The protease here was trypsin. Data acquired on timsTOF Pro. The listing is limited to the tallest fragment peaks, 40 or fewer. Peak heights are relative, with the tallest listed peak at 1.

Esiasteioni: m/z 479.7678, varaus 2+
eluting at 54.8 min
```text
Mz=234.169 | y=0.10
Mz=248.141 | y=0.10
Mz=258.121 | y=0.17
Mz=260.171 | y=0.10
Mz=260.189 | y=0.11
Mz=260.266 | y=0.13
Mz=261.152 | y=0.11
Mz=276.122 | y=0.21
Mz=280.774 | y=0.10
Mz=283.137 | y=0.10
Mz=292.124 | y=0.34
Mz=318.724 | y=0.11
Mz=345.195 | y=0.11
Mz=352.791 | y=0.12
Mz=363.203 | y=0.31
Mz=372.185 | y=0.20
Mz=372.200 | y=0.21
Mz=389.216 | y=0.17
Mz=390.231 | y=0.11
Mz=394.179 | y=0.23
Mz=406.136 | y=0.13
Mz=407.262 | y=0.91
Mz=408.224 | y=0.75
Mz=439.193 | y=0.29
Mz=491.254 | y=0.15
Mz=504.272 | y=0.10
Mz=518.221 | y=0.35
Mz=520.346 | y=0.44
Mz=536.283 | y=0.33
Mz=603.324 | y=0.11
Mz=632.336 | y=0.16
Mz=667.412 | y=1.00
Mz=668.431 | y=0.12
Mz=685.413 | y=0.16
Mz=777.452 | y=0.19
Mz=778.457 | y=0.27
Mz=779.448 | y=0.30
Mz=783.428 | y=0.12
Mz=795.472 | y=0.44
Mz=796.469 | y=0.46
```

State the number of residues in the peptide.
Its length is 7 residues.

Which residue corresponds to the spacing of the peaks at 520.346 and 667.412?
Here the gap is 147.066, a match for phenylalanine (F) with its residue mass of 147.068.

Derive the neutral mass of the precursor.
957.521 Da; that is (m/z − 1.00728) times 2.

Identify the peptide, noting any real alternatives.
1) YQFLFLK - 0.98

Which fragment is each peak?
b2 at 292.124; int QFL at 389.216; y3-NH3 at 390.231; y3 at 407.262; int FLF at 408.224; b3 at 439.193; y4 at 520.346; int QFLF at 536.283; y5 at 667.412; y6 at 795.472

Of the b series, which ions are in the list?
b2 and b3.

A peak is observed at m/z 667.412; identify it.
The peak at m/z 667.412 comes from y5, that is, the last 5 residues (FLFLK), charge 1+.

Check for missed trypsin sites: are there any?
No.

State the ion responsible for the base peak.
The peak at m/z 667.412 belongs to y5, i.e. the last 5 residues (FLFLK), charge 1+.